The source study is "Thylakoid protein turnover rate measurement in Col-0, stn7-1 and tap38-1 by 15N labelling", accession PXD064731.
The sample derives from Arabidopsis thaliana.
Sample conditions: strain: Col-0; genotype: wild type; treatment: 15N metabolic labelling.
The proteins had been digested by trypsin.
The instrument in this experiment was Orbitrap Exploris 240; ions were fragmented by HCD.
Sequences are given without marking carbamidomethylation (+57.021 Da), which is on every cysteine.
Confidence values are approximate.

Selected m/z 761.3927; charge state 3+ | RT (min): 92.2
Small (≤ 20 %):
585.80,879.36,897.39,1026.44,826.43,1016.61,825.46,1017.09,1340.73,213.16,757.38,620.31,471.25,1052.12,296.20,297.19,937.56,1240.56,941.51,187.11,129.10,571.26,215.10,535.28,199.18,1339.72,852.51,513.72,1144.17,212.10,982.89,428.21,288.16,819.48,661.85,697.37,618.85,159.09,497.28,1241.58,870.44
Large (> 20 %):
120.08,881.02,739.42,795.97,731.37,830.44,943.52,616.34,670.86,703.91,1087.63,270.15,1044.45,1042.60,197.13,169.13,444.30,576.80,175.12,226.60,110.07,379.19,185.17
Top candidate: unknown